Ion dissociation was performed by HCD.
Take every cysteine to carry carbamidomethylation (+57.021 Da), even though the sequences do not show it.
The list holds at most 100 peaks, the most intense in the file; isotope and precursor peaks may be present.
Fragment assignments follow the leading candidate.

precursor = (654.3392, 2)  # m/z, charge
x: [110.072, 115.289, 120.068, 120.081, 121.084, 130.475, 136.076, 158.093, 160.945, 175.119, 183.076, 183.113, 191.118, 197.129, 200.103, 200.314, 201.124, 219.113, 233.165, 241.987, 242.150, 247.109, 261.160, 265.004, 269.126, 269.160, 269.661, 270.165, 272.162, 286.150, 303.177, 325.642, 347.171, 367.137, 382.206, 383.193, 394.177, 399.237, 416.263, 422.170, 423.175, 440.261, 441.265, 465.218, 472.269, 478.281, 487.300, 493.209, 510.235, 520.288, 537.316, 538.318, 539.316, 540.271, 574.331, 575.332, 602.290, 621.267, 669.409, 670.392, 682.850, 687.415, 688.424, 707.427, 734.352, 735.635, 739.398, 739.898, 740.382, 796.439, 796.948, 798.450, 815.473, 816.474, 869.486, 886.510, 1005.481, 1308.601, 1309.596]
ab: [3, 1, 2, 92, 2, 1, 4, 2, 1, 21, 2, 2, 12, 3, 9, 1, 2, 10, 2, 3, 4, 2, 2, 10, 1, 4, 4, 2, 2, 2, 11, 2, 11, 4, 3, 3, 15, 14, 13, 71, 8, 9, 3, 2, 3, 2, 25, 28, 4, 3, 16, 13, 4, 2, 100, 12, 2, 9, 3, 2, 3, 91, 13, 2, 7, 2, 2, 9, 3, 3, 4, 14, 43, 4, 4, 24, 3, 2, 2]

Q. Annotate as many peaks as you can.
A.
m/z 175.119: y1
m/z 303.177: y2
m/z 416.263: y3
m/z 487.300: y4
m/z 574.331: y5
m/z 687.415: y6
m/z 815.473: y7
m/z 886.510: y8
m/z 422.170: b3
m/z 493.209: b4
m/z 621.267: b5
m/z 734.352: b6
m/z 158.093: y1-NH3
m/z 286.150: y2-NH3
m/z 399.237: y3-NH3
m/z 669.409: y6-H2O
m/z 670.392: y6-NH3
m/z 798.450: y7-NH3
m/z 869.486: y8-NH3
m/z 247.109: a2
m/z 394.177: a3
m/z 183.113: int(LS-H2O)
m/z 191.118: int(FA-CO)
m/z 200.103: int(AQ)
m/z 201.124: int(LS)
m/z 219.113: int(FA)
m/z 242.150: int(QL)
m/z 272.162: int(LSA)
m/z 347.171: int(FAQ)
m/z 510.235: int(YFAQ)
m/z 120.081: imm(F)
m/z 136.076: imm(Y)
m/z 121.084: imm(F) M+1
m/z 423.175: b3 M+1
m/z 575.332: y5 M+1
m/z 688.424: y6 M+1
m/z 816.474: y7 M+1

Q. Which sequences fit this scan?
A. [Gln->pyro-Glu]-QYFAQLSALQR (confident, 99%)